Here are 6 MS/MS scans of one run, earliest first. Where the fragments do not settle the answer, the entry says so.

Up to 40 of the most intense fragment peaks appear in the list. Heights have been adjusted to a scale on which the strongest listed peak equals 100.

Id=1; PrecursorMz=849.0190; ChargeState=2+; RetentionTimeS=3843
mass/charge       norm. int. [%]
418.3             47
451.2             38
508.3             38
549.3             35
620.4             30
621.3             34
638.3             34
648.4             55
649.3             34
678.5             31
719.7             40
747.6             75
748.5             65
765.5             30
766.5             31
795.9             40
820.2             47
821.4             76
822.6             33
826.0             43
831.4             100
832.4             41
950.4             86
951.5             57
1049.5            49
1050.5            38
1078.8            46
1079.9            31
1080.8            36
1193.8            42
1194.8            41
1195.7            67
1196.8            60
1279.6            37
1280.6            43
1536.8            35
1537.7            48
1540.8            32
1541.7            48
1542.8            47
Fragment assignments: 950.4 (y7+), 747.6 (b4+), 951.5 (y7+ isotope), 648.4 (b3+), 1049.5 (y8+), 418.3 (b1+), 451.2 (y1+), 508.3 (y2+), 1050.5 (y8+ isotope), 1279.6 (y10+), 549.3 (b2+), 621.3 (y3+), 678.5 (y4+), 765.5 (y5+), 620.4 (a3+)
Putative IDs:
* [TMTpro]-IMVVGQSGLGK[TMTpro] [0.99]
Precursor error: +1.9 ppm
Observed mass: 1696.023 Da
Stretches of unproven order: G5-Q6

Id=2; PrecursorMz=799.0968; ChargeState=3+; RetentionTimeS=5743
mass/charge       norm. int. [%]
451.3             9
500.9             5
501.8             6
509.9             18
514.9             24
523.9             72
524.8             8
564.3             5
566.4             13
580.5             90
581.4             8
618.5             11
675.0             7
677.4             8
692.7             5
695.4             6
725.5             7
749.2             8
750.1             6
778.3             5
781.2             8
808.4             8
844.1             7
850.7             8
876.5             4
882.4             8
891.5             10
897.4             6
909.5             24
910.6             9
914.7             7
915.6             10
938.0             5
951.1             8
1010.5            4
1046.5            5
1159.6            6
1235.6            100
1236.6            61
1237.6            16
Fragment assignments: 1235.6 (y11+), 580.5 (b7++), 523.9 (b6++), 1236.6 (y11+ isotope), 909.5 (b5+), 618.5 (y11++), 891.5 (b5-H2O+), 910.6 (b5+ isotope), 451.3 (y3+), 808.4 (b4+), 749.2 (b11++), 850.7 (b13++ or y15-H2O++), 675.0 (y12++), 897.4 (y7+), 1159.6 (b7+), 695.4 (y5+), 1046.5 (b6+), 692.7 (b10++), 1010.5 (y8+)
Putative IDs:
* [TMTpro]-MQIMTHLPGAISDMIYIR via the M+1 peak [0.99]
Observed mass: 2394.269 Da (M+1 peak)
Stretches of unproven order: M1-M4, P8-A10, S12-D13, M14-I15, Y16-R18

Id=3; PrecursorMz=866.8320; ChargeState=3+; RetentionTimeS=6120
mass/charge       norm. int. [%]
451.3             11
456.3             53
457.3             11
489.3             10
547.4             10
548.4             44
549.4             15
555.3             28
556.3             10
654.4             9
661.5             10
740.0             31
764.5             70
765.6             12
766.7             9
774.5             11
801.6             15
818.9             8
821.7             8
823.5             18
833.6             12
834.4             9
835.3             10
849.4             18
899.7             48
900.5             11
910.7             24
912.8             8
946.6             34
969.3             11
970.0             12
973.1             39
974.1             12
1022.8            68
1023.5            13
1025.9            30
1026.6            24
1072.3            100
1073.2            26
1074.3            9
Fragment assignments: 1072.3 (b18++), 1022.8 (b17++), 456.3 (y4+), 899.7 (b15++), 973.1 (b16++), 555.3 (y5+), 823.5 (y15++), 801.6 (y7+), 1023.5 (b8-NH3+), 457.3 (y4+ isotope), 556.3 (y5+ isotope), 489.3 (b2+), 654.4 (y6+)
Putative IDs:
* [TMTpro]-ALPGNPVSAVVTC[Carbamidomethyl]NLFVVPALR [0.90]
Precursor error: +2.1 ppm
Observed mass: 2597.474 Da
Stretches of unproven order: A1-L2, P3-V7, S8-L15, P19-R22

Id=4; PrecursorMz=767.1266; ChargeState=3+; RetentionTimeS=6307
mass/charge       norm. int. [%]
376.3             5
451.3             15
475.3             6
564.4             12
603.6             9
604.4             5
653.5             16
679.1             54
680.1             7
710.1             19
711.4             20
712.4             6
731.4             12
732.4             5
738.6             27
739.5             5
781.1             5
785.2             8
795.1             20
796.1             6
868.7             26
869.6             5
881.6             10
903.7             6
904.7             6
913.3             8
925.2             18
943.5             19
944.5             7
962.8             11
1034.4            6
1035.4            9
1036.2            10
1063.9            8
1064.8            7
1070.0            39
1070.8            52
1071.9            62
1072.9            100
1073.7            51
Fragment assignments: none made
Putative IDs: unassigned
Observed mass: 2298.358 Da

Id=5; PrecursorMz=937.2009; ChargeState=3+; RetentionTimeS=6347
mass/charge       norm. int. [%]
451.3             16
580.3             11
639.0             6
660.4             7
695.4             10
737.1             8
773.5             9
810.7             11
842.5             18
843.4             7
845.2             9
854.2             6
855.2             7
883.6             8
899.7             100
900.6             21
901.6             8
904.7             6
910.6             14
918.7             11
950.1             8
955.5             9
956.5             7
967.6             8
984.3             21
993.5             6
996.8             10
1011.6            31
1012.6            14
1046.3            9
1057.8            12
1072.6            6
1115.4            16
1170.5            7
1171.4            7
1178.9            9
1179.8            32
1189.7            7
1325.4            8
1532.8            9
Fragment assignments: 899.7 (y13++), 1179.8 (b18++), 1011.6 (b6+), 984.3 (b15++), 842.5 (y4+), 1115.4 (b17++), 451.3 (y1+), 910.6 (b5+), 1012.6 (b6+ isotope), 1057.8 (b16++), 918.7 (b14-H2O++), 580.3 (y2+), 810.7 (b12++), 695.4 (y3+), 845.2 (b13-H2O++), 773.5 (b4+), 955.5 (y5+), 1532.8 (y10+), 950.1 (y14++), 737.1 (b11++), 1170.5 (b18-H2O++), 660.4 (b3+), 843.4 (y4+ isotope), 956.5 (y5+ isotope), 1189.7 (y7+), 854.2 (b13++), 993.5 (b6-H2O+), 639.0 (b9++)
Putative IDs:
* [TMTpro]-ELILHTPPAPVFSFLFDEK[TMTpro] via the M+1 peak [0.99]
Observed mass: 2808.581 Da (M+1 peak)
Stretches of unproven order: E1-I3, P7-A9, P10-V11

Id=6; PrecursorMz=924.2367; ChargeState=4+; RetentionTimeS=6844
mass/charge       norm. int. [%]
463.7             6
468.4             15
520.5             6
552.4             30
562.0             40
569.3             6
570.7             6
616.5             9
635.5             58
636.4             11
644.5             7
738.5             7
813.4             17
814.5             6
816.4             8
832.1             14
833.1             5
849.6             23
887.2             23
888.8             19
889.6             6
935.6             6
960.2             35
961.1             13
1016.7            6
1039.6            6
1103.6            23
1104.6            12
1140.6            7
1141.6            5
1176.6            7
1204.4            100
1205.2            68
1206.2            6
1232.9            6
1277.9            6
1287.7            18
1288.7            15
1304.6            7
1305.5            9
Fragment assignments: 1204.4 (y19++), 960.2 (y15++), 552.4 (y8++), 1103.6 (y8+), 888.8 (b12++), 1287.7 (b8+), 813.4 (b4+), 468.4 (y6++), 1288.7 (b8+ isotope), 1104.6 (y8+ isotope), 616.5 (y9++), 1140.6 (b7+), 738.5 (y11++), 1277.9 (y20++), 1039.6 (b6+), 1016.7 (y16++), 814.5 (b4+ isotope), 935.6 (y6+), 569.3 (b2+), 1141.6 (b7+ isotope)
Putative IDs:
* [TMTpro]-TYPFLLTFPDYLPC[Carbamidomethyl]SVMLQPAPQDSGK[TMTpro] [0.90]
Precursor error: +1.6 ppm
Observed mass: 3692.918 Da
Stretches of unproven order: T1-Y2, P3-F4, P9-Y11, P13-V16, M17-L18, P20-A21, P22-K27

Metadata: The specimen is from Homo sapiens. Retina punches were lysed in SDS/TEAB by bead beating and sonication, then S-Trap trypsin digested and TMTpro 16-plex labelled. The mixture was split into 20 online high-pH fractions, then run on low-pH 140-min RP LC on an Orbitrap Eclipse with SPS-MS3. Recorded for this sample: material: retina (macular punch inferior to fovea); mixed in multiplex: post-mortem interval 12 h and 18 h, 7 donors; fraction: high pH fraction 35% acetonitrile. Cleaved with trypsin. Data were collected with CID fragmentation on Orbitrap Eclipse. Fragment masses are of low resolution, good to about 0.5 m/z.